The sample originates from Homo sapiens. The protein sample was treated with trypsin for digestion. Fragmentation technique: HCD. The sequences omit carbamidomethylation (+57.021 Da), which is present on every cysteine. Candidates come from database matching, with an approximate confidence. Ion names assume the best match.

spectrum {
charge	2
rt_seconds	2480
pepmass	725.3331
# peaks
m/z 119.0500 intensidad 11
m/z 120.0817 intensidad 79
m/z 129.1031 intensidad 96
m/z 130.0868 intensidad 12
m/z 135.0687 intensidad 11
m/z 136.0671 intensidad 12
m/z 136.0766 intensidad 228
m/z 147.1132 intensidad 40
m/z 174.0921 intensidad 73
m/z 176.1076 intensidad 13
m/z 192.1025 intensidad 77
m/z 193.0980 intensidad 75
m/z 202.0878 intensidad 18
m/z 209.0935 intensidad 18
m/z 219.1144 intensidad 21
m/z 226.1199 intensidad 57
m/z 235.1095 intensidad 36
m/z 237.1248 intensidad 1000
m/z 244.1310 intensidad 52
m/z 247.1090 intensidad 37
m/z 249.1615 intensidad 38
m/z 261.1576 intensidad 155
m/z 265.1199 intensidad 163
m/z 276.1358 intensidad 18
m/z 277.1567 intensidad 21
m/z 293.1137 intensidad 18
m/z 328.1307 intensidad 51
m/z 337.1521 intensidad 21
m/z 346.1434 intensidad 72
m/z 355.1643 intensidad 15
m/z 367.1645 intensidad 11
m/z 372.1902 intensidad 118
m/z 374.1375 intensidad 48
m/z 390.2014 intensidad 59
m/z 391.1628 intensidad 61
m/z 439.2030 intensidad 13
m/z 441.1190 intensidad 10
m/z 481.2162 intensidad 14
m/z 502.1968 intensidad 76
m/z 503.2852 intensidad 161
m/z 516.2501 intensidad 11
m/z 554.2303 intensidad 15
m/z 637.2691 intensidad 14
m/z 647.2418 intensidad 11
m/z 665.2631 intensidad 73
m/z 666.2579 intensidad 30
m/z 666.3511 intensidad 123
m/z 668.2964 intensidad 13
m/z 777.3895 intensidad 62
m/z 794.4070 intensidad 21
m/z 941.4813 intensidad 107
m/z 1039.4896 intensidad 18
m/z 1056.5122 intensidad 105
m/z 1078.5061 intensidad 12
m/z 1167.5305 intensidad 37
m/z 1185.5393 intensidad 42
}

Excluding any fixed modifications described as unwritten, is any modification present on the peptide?
Yes, it bears deamidation on N4.

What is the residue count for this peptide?
Length: 11 residues.

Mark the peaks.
{"y1": 147.1132, "y2": 261.1576, "y3": 390.2014, "y4": 503.2852, "y5": 666.3511, "y6": 794.4070, "y7": 941.4813, "y8": 1056.5122, "y9": 1185.5393, "b2": 265.1199, "y1-H2O": 129.1031, "y1-NH3": 130.0868, "y2-NH3": 244.1310, "y3-H2O": 372.1902, "y6-NH3": 777.3895, "y8-NH3": 1039.4896, "y9-H2O": 1167.5305, "b2-H2O": 247.1090, "a2": 237.1248, "int(YL-CO)": 249.1615, "int(FQ)": 276.1358, "int(YL)": 277.1567, "int(YE)": 293.1137, "int(N(deam)FQ)": 391.1628, "int(FQY)": 439.2030, "int(N(deam)FQY)": 554.2303, "immonium F": 120.0817, "immonium Y": 136.0766}

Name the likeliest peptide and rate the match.
1) TYEN(deam)FQYLENK	99%

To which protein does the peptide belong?
C-type lectin domain family 10 member A (CLEC10A, Q8IUN9), residues 4 to 14.

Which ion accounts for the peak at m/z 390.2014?
m/z 390.2014 is labelled y3, which refers to the last 3 residues (ENK), charge 1+.